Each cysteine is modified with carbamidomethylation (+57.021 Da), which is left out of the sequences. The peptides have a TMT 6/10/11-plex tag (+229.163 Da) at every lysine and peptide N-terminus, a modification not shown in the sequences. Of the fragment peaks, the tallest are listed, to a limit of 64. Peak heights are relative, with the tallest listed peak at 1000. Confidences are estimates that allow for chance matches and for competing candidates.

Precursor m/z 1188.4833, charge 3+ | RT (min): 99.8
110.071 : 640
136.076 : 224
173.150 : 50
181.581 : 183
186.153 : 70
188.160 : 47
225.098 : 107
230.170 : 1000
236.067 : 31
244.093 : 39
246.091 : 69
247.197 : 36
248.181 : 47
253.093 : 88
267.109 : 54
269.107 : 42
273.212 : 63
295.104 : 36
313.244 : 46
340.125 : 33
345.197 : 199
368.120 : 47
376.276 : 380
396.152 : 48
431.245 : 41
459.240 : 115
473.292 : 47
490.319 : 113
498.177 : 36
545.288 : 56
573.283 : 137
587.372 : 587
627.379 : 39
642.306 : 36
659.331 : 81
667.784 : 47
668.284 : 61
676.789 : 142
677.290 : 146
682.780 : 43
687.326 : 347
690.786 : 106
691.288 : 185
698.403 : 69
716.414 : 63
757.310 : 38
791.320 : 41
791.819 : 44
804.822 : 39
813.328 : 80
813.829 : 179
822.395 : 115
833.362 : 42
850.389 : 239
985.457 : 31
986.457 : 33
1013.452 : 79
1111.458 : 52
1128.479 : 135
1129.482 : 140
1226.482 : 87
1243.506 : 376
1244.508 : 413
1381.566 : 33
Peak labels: 230.170 whole tag; 110.071 imm. H; 587.372 y3; 1244.508 b8 13C; 376.276 y1; 1243.506 b8; 687.326 b4; 850.389 b5; 136.076 imm. Y; 345.197 b1; 1129.482 b7 13C; 573.283 b3; 1128.479 b7; 822.395 a5; 459.240 b2; 490.319 y2; 225.098 int(DH-CO); 690.786 b9++; 253.093 int(DH); 1226.482 b8-NH3; 659.331 a4; 813.328 b11++; 1013.452 b6; 698.403 y4-H2O; 246.091 int(MN); 716.414 y4; 545.288 a3; 267.109 int(LT[+79.9663]-CO); 1111.458 b7-NH3; 473.292 y2-NH3; 368.120 int(DDH); 269.107 int(HM); 833.362 b5-NH3; 431.245 a2; 804.822 b11-NH3++; 244.093 int(NE); 295.104 int(LT[+79.9663]); 498.177 int(DHMN); 986.457 a6 13C; 985.457 a6
Best match: DNNNYYDDHMNMILT[+79.9663]S[+79.9663]NECNEPNK - very high, 99%
PTMs: phosphorylation on T15 and phosphorylation on S16 | Formula: C135[13C]8H219N37[15N]2O57P2S3 | Mass error: -0.1 ppm | Explained intensity: 80% | Protein: Uncharacterized protein (PF3D7_0507800, Q8I425) | Observed mass: 3562.428 Da | Stretches of unproven order: M10-N11, M12-N20

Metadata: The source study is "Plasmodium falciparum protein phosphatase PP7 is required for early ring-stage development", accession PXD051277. The sample was obtained from Plasmodium falciparum 3D7. Recorded for this sample: strain: 3D7 DiCre PP7-HA:loxP; material: schizonts (saponin-lysed parasite pellet); medium: RPMI 1640 with Albumax II in human erythrocytes; extract: SMOAC phosphopeptide enrichment, basic reversed-phase fractionation; tmt channels: vehicle (DMSO) vs rapamycin-induced PP7 disruption, 5 each; fraction: fraction 4. The peptides come from proteins digested with trypsin. These are HCD spectra acquired on Orbitrap Eclipse.